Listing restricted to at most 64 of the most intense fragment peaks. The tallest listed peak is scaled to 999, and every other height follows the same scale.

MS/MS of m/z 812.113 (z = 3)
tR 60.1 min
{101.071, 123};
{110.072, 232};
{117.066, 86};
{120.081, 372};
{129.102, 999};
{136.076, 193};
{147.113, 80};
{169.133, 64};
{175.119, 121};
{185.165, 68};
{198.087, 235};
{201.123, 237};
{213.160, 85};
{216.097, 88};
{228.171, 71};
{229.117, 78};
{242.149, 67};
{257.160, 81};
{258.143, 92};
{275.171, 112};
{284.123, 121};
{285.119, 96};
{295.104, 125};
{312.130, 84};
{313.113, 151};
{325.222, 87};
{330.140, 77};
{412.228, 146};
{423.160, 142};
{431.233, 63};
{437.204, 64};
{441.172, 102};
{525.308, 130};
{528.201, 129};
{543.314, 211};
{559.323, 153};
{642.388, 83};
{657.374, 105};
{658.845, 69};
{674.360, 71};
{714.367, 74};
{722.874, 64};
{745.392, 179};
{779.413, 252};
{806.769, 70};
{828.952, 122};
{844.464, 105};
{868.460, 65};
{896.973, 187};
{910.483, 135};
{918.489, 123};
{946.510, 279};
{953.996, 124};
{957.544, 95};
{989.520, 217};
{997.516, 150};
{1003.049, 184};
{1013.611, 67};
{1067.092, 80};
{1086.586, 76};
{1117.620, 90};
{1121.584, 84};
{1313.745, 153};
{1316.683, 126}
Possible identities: {"DSVKIVGSTSFPVKAYVMLHQK": "firm, 99%"}
Modifications: none
Molecular formula: C111H180N28O31S
Theoretical neutral mass: 2433.3090 Da
Matched intensity: 54%
Protein: Zona pellucida-binding protein 1 (ZPBP, Q9BS86)
Species: Homo sapiens
Fragment ions:
y1: 147.113
y2: 275.171
y3: 412.228
y4: 525.308
y7: 918.489
y8: 989.520
y9: 1117.620
y11: 1313.745
y11^2: 657.374
y15^2: 868.460
y16^2: 896.973
y17^2: 946.510
y18^2: 1003.049
y19^2: 1067.092
b5: 543.314
b6: 642.388
b11: 1121.584
y1-H2O: 129.102
y2-H2O: 257.160
y2-NH3: 258.143
b3-H2O: 284.123
int. PVK: 325.222
int. PVKAY: 559.323
imm. Q: 101.071
imm. H: 110.072
imm. F: 120.081
imm. Y: 136.076

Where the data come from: The sample comes from Homo sapiens. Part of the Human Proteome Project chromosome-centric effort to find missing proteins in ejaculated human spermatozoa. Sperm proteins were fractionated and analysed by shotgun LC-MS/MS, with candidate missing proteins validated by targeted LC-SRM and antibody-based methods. Recorded for this sample: material: ejaculated spermatozoa. The digestion used trypsin. Spectra were acquired by HCD fragmentation.